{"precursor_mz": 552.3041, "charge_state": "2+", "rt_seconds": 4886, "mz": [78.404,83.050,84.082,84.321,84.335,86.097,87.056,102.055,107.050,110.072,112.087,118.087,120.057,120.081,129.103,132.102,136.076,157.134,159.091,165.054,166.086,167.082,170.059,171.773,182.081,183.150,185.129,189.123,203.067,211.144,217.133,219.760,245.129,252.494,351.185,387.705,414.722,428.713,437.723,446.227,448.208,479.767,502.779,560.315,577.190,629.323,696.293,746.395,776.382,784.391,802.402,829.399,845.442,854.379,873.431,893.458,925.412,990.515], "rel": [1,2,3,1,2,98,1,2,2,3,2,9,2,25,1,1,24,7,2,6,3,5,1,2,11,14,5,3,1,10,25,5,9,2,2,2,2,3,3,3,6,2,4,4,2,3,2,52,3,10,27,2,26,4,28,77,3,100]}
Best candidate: IPFWRNTAV
Confidence: 99%
Other possibilities: none
Mods: none
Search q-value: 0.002
Protein: Protein tweety homolog 3 (TTYH3, Q9C0H2)
Taxon: Homo sapiens
Fragment annotation:
- imm(L/I), 86.097
- imm(N), 87.056
- imm(R-NH3), 112.087
- y1, 118.087
- imm(F), 120.081
- imm(W), 159.091
- a2, 183.150
- y2, 189.123
- b2, 211.144
- internal PF-CO, 217.133
- internal PF, 245.129
- y5, 560.315
- y6, 746.395
- internal PFWRNT, 802.402
- y7, 893.458
- y8, 990.515

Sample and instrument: Biological source: Homo sapiens. Experimental condition: extract: MHC class I immunoprecipitated peptides. The analysis was done without digesting the sample with a protease. The spectra were recorded on orbitrap.